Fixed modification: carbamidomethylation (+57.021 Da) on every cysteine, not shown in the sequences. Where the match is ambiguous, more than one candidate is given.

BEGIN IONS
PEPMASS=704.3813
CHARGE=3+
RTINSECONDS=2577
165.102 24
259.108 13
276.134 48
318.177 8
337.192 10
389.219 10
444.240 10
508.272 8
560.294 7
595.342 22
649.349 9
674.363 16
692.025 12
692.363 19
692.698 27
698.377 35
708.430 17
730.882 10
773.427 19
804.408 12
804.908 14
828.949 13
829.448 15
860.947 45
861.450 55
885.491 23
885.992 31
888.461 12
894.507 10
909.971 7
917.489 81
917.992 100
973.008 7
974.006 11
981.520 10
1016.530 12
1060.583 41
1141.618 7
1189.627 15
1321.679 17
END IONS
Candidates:
  QALQHLVDQP[Oxidation]AWITSFLK - 30%
  QALQHLVDQPAW[Oxidation]ITSFLK - 5%
  none of these - 65%
The fragments leave the site open.
Neutral mass: 2110.122 Da
Annotation (top candidate): 595.342 = y5, 708.430 = y6 +I, 894.507 = y7 +W, 1321.679 = y11, 1060.583 = y9-H2O, 1189.627 = y10-NH3, 560.294 = b5-H2O, 674.363 = b6-NH3, 337.192 = b6-H2O 2+, 773.427 = b7-NH3, 888.461 = b8-NH3, 444.240 = b8-H2O 2+, 1016.530 = b9-NH3, 508.272 = b9-H2O 2+, 974.006 = b17-H2O 2+, 698.377 = parent-H2O 3+

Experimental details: The sample analysed here came from Ferrimicrobium acidiphilum DSM 19497. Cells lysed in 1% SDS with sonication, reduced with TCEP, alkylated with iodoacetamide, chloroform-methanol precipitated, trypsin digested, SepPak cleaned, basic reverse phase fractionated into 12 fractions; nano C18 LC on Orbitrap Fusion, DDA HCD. Conditions of this sample: strain: DSM 19497; material: cells. The protease used was trypsin. MS instrument: Orbitrap Fusion | fragmentation: HCD.